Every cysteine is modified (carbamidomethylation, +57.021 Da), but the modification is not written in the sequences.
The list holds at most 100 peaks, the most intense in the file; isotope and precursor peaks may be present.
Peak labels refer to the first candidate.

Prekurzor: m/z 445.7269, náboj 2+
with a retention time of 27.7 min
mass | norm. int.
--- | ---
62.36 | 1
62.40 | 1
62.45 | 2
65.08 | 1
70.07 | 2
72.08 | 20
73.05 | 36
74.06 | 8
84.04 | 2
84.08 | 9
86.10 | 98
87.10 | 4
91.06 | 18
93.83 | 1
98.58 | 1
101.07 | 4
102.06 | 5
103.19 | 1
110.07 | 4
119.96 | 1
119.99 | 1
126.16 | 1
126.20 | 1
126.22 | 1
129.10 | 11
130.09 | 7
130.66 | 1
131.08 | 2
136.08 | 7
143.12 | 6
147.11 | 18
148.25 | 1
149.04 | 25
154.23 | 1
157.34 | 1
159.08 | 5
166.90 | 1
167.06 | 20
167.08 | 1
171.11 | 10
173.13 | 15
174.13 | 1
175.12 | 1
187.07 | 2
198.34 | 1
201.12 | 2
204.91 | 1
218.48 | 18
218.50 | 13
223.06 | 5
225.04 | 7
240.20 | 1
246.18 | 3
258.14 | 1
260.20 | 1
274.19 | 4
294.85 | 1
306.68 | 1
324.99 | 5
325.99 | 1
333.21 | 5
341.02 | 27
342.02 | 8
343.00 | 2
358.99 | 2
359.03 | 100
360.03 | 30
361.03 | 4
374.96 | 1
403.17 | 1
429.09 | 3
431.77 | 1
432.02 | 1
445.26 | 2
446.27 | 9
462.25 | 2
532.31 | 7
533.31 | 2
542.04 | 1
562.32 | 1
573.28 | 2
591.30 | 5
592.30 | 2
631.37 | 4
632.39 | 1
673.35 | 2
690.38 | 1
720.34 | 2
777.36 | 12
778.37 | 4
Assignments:
y1	147.11
y2	246.18
y3	333.21
y4	462.25
y5	591.30
y6	720.34
y7	777.36
b2	171.11
y1-H2O	129.10
y1-NH3	130.09
a2	143.12
Imm-V	72.08
Imm-E-H2O	84.04
Imm-K-NH3	84.08
Imm-L/I	86.10
Imm-E	102.06
Imm-L/I isotope	87.10
y5 isotope	592.30
y7 isotope	778.37
Putative IDs:
#1 LGEEESVK: near certain
Elemental formula: C37H63N9O16; Calculated mass: 889.4393 Da; Bonds covered: 7 of 7; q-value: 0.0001; Protein's organism: Drosophila melanogaster; Measured neutral mass: 889.439 Da; Order not fixed by the main ion series: none

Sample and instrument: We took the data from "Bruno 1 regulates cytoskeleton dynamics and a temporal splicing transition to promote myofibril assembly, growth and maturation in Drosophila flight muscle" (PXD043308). Sample species: Drosophila melanogaster. Sample details: material: flight muscle. The proteins had been digested by trypsin. MS/MS on Q Exactive HF, fragmentation by HCD.